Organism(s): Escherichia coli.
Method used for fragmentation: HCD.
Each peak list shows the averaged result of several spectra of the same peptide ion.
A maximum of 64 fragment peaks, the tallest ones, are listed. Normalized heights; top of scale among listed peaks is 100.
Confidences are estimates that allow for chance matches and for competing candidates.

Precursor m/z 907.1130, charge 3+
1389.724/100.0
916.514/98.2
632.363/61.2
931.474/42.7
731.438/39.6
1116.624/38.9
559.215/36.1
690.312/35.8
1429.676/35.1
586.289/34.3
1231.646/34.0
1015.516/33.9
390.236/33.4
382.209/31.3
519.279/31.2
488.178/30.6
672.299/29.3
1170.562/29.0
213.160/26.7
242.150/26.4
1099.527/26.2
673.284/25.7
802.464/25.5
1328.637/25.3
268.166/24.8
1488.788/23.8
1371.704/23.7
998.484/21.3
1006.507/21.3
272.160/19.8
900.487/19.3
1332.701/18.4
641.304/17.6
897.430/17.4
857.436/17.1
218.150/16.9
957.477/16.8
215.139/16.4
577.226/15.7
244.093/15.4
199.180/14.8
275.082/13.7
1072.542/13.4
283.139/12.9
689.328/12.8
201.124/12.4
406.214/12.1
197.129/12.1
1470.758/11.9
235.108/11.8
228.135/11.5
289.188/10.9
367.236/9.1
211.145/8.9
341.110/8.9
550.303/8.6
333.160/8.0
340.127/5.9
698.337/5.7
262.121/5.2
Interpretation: ENNF[+0.9840]ALPAVNC[+57.0215]VGTDSINAVLETAAK
Reliability: 0.99
Modifications: deamidation on F4 and carbamidomethylation on C11; Elemental formula: C116H187N31O42S; Protein's organism: Escherichia coli; Order taken from the database: E1-N2, N3-A5, P7-A8, N10-C11, S16-I17, A25-K26
Assignments: y2-17 = 201.12, internal-LP = 211.15, internal-VL = 213.16, y2 = 218.15, internal-IN = 228.14, b2 = 244.09, internal-PAV = 268.17, y3-17 = 272.16, internal-NC[+57.0215] = 275.08, y3 = 289.19, b3-18 = 340.13, b3-17 = 341.11, internal-PAVN = 382.21, y4 = 390.24, b4-18 = 488.18, y5 = 519.28, y11-17^2 = 550.30, b5-18 = 559.22, b5 = 577.23, y6 = 632.36, internal-PAVNC[+57.0215]V = 641.30, b6-18 = 672.30, b6-17 = 673.28, b6 = 690.31, y7 = 731.44, y8 = 802.46, y9 = 916.51, y18^2 = 931.47, b9 = 957.48, y20-18^2 = 1006.51, y20^2 = 1015.52, y11 = 1116.62, y12 = 1231.65, y13 = 1332.70, y14-18 = 1371.70, y14 = 1389.72, y15 = 1488.79